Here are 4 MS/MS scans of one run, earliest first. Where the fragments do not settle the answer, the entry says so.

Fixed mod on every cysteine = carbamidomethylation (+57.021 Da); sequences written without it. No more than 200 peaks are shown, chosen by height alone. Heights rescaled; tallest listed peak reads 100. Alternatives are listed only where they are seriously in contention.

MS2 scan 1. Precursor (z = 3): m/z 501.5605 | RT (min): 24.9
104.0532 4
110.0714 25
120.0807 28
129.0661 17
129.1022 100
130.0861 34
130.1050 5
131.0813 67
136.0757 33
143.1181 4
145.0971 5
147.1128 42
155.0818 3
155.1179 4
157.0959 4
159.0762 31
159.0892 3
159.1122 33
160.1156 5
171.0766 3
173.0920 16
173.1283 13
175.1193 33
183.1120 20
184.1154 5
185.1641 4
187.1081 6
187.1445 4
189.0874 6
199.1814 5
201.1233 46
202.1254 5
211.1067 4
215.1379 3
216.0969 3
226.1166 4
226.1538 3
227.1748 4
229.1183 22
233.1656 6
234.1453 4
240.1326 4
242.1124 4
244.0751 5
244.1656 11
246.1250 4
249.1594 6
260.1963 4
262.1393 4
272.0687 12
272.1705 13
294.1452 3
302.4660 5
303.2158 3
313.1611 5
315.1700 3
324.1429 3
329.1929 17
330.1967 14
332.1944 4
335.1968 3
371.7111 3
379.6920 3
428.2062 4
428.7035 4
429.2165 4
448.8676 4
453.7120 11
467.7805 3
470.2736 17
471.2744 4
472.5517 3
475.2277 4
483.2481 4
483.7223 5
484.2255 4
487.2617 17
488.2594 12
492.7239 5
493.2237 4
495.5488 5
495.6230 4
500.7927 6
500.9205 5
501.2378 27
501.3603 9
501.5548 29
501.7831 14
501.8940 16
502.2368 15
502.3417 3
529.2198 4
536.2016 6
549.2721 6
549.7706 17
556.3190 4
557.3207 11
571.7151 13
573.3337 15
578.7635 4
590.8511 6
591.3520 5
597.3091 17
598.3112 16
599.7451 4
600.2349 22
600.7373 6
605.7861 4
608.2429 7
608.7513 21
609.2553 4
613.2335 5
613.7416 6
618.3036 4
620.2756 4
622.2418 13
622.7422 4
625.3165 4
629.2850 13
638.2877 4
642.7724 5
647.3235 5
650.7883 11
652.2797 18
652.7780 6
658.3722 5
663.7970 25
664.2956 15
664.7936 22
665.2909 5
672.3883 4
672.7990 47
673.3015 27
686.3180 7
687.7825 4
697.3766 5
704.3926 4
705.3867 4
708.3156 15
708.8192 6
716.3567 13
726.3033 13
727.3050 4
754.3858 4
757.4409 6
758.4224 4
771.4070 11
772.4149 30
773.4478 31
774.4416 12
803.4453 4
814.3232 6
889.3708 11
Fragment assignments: [(147.1128, "y1+"), (260.1963, "y2+"), (529.2198, "y10++"), (578.7635, "y11++"), (629.2850, "y12++"), (672.7990, "y13++"), (448.8676, "y13+++"), (708.3156, "y14++"), (472.5517, "y14+++"), (159.0762, "b2+"), (129.1022, "y1-H2O+"), (130.0861, "y1-NH3+"), (620.2756, "y12-H2O++"), (663.7970, "y13-H2O++"), (131.0813, "a2+"), (495.5488, "prec-H2O+++"), (501.5548, "prec+++"), (130.1050, "y1-H2O+ isotope"), (501.8940, "prec+++ isotope"), (664.2956, "y13-H2O++ isotope"), (664.7936, "y13-H2O++ 2nd isotope"), (665.2909, "y13-H2O++ 3rd isotope"), (673.3015, "y13++ isotope"), (708.8192, "y14++ isotope")]
Call: SASTVSEGQGEATLK with a calcium ion in place of two protons (+37.947 Da); the site is not settled 25%

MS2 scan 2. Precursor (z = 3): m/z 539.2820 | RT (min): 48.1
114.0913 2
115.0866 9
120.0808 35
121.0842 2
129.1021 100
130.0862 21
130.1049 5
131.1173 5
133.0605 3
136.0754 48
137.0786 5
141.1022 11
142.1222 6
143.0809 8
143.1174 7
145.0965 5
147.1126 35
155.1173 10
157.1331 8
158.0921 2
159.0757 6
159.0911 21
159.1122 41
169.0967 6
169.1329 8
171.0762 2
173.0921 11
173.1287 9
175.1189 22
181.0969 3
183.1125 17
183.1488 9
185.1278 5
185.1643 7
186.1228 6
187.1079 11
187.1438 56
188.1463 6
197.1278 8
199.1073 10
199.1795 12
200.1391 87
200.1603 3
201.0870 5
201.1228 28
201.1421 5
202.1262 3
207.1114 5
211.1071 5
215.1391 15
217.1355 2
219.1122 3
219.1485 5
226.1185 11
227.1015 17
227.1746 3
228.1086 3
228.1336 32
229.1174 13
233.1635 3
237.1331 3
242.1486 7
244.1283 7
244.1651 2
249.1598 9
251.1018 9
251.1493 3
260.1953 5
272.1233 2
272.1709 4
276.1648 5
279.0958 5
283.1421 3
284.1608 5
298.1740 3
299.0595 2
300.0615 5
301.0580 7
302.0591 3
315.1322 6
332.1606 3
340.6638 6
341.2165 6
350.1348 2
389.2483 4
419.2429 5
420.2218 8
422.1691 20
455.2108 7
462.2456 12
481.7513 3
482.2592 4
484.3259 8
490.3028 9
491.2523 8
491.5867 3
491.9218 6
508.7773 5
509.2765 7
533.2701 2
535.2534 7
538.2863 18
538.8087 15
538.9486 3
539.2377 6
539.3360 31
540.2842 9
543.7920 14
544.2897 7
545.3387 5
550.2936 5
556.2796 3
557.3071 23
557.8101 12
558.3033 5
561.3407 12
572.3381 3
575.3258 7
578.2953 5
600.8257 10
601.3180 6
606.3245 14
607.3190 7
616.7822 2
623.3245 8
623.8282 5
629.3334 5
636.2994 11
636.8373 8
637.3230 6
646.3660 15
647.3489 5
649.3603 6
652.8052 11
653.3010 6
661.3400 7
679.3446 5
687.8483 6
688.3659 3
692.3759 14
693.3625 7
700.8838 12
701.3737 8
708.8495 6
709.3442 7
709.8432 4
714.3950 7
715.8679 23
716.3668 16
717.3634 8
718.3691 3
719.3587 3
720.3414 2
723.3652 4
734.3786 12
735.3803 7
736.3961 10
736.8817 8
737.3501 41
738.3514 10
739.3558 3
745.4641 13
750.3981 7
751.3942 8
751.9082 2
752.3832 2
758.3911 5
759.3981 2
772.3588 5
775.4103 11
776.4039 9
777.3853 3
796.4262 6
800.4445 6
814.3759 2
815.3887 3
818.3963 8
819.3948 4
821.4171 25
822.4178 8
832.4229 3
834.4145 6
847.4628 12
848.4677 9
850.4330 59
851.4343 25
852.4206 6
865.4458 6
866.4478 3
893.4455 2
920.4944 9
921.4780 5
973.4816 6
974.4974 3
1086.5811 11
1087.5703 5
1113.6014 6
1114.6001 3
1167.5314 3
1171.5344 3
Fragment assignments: [(175.1189, "y1+"), (462.2456, "y3+"), (575.3258, "y4+"), (646.3660, "y5+"), (775.4103, "y6+"), (509.2765, "y8++"), (623.3245, "y10++"), (687.8483, "y11++"), (491.2523, "y12+++"), (143.0809, "b2+"), (482.2592, "b5+"), (420.2218, "b8++"), (158.0921, "y1-NH3+"), (558.3033, "y4-NH3+"), (629.3334, "y5-NH3+"), (758.3911, "y6-NH3+"), (679.3446, "y11-NH3++"), (821.4171, "b8-H2O+"), (115.0866, "a2+"), (159.0911, "immonium W"), (491.5867, "y12+++ isotope"), (491.9218, "y12+++ 2nd isotope"), (623.8282, "y10++ isotope"), (759.3981, "y6-NH3+ isotope"), (822.4178, "b8-H2O+ isotope")]
Call: AAPEIDNKEALTWR via the M+2 peak 90%
Calculated mass: 1612.8209 Da
Cleavages seen: 10 of 13
Order not fixed by the main ion series: N7-K8, T12-W13

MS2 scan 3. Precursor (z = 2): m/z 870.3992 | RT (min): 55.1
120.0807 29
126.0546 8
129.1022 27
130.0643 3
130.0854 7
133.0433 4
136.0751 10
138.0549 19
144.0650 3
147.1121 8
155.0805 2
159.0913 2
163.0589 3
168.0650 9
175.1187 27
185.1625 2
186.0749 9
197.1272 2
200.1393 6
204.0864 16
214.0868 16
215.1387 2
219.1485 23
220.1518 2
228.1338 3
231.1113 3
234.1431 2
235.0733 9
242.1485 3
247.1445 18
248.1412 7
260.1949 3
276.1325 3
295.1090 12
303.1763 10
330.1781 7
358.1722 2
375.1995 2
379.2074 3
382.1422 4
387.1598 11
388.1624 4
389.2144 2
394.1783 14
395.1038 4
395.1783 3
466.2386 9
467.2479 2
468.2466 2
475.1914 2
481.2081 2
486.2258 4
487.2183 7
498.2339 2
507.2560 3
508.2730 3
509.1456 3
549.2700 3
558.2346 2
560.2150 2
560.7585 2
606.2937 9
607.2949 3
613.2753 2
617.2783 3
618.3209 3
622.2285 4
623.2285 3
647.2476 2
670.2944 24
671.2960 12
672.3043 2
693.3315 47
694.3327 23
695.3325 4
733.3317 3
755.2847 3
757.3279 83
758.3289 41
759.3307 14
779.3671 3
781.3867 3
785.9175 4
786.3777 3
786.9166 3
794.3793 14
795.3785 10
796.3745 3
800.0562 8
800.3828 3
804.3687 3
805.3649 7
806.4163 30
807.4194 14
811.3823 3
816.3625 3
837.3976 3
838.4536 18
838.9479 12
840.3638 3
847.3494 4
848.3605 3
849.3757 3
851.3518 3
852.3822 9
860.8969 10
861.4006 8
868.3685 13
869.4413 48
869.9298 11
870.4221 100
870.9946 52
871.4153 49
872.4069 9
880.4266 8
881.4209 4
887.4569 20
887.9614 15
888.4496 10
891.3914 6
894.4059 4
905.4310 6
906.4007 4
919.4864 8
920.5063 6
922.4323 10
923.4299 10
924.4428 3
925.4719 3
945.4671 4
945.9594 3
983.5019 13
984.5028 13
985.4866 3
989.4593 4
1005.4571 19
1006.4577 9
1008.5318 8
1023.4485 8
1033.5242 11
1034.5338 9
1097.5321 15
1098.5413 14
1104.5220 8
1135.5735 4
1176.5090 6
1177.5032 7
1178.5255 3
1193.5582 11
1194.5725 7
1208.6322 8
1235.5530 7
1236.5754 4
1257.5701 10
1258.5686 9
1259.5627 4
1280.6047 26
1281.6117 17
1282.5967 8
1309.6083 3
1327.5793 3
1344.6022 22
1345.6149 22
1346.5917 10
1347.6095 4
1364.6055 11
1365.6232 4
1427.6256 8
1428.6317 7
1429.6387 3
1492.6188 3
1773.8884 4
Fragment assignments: [(175.1187, "y1+"), (618.3209, "y5+"), (1005.4571, "y9+"), (1104.5220, "y10+"), (1235.5530, "y11+"), (1364.6055, "y12+"), (849.3757, "b7+"), (906.4007, "b8+"), (1346.5917, "y12-H2O+"), (358.1722, "b3-H2O+"), (487.2183, "b4-H2O+"), (120.0807, "immonium F"), (1006.4577, "y9+ isotope")]
Call: Q(deam)FVEMVNGTDSEINR 55%; or QFVEMVNGTDSEINR via the M+1 peak 20%

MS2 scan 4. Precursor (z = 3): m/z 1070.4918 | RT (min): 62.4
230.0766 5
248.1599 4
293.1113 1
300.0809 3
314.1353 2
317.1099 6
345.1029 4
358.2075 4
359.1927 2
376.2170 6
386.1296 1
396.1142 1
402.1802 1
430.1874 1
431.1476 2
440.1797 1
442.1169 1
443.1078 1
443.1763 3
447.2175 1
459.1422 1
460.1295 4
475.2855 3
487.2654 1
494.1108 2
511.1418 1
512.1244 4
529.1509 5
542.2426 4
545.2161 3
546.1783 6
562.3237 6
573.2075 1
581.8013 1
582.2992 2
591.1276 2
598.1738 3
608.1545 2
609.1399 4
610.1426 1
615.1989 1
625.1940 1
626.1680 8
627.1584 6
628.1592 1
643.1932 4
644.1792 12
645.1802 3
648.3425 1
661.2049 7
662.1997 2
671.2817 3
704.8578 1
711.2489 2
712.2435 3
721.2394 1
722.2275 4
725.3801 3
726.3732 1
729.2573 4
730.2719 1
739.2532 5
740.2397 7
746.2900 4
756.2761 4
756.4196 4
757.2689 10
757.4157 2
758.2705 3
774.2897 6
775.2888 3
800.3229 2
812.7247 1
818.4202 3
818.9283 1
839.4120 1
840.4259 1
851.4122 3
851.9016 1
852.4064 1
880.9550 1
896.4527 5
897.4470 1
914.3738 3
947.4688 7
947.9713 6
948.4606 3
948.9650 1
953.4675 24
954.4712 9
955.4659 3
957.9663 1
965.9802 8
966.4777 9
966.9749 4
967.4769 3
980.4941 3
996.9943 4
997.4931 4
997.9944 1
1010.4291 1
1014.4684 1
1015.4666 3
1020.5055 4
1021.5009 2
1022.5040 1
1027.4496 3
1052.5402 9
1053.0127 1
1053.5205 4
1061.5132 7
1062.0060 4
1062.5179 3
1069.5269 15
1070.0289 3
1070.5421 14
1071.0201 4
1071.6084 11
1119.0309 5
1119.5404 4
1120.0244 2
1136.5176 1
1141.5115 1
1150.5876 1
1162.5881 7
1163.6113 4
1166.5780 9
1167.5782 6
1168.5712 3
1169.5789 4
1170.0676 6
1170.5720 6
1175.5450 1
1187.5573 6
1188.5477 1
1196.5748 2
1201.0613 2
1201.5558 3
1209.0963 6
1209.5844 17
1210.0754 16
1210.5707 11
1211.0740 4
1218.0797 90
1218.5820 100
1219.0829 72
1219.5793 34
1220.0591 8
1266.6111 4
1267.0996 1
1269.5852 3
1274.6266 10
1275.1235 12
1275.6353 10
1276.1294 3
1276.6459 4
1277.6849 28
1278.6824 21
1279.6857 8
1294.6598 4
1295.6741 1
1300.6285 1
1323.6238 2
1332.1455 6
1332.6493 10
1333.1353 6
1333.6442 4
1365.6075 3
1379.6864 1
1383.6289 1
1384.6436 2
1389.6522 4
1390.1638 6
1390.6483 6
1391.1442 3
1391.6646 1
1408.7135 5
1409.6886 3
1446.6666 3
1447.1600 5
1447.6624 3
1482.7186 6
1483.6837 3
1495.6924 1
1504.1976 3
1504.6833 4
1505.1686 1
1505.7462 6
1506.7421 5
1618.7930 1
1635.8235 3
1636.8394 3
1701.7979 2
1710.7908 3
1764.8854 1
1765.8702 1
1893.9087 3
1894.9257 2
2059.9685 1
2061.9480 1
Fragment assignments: [(248.1599, "y2+"), (376.2170, "y3+"), (475.2855, "y4+"), (562.3237, "y5+"), (725.3801, "y6+"), (839.4120, "y7+"), (896.4527, "y8+"), (953.4675, "y9+"), (1052.5402, "y10+"), (1166.5780, "y11+"), (1294.6598, "y12+"), (1408.7135, "y13+"), (704.8578, "y13++"), (1635.8235, "y15+"), (818.4202, "y15++"), (1764.8854, "y16+"), (1893.9087, "y17+"), (947.4688, "y17++"), (996.9943, "y18++"), (1061.5132, "y19++"), (1119.0309, "y20++"), (1169.5789, "y21++"), (1218.0797, "y22++"), (1274.6266, "y23++"), (1332.1455, "y24++"), (1389.6522, "y25++"), (1446.6666, "y26++"), (1504.1976, "y27++"), (317.1099, "b3+"), (431.1476, "b4+"), (546.1783, "b5+"), (661.2049, "b6+"), (774.2897, "b7+"), (358.2075, "y3-H2O+"), (359.1927, "y3-NH3+"), (1618.7930, "y15-NH3+"), (1053.0127, "y19-NH3++"), (1209.0963, "y22-H2O++"), (1209.5844, "y22-NH3++"), (1323.6238, "y24-NH3++"), (1495.6924, "y27-NH3++"), (300.0809, "b3-NH3+"), (529.1509, "b5-NH3+"), (643.1932, "b6-H2O+"), (644.1792, "b6-NH3+"), (756.2761, "b7-H2O+"), (757.2689, "b7-NH3+"), (746.2900, "a7+"), (230.0766, "internal ND"), (314.1353, "internal PTD"), (345.1029, "internal DND"), (443.1763, "internal PTDE"), (459.1422, "internal NDND"), (460.1295, "internal DNDD"), (542.2426, "internal PTDEV"), (671.2817, "internal PTDEVE"), (645.1802, "b6-NH3+ isotope"), (758.2705, "b7-NH3+ isotope"), (775.2888, "b7+ isotope"), (818.9283, "y15++ isotope"), (947.9713, "y17++ isotope"), (954.4712, "y9+ isotope"), (997.4931, "y18++ isotope"), (997.9944, "y18++ 2nd isotope"), (1053.5205, "y19-NH3++ isotope"), (1062.0060, "y19++ isotope"), (1119.5404, "y20++ isotope"), (1167.5782, "y11+ isotope"), (1210.0754, "y22-NH3++ isotope"), (1210.5707, "y22-NH3++ 2nd isotope"), (1211.0740, "y22-NH3++ 3rd isotope"), (1218.5820, "y22++ isotope"), (1219.0829, "y22++ 2nd isotope"), (1219.5793, "y22++ 3rd isotope"), (1275.1235, "y23++ isotope"), (1275.6353, "y23++ 2nd isotope"), (1276.1294, "y23++ 3rd isotope"), (1295.6741, "y12+ isotope"), (1332.6493, "y24++ isotope"), (1390.1638, "y25++ isotope"), (1447.1600, "y26++ isotope"), (1447.6624, "y26++ 2nd isotope"), (1636.8394, "y15+ isotope"), (1894.9257, "y17+ isotope")]
Call: SNDNDDLPTDEVEENLNKNVGGNYSVQTK via the M+1 peak 99%
Calculated mass: 3207.4440 Da
Cleavages seen: 25 of 28
Order not fixed by the main ion series: S1-N2, N15-L16, T28-K29

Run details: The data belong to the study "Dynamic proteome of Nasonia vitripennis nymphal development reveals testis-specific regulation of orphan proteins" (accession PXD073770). The sample was prepared from Nasonia vitripennis. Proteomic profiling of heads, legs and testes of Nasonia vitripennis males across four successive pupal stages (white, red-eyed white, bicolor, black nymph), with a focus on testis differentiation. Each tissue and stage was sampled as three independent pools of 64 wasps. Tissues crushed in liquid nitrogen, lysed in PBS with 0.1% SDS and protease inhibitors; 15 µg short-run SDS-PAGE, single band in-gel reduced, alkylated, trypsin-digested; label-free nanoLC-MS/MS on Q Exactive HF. Enzyme used for proteolysis: trypsin. Instrument = Q Exactive HF.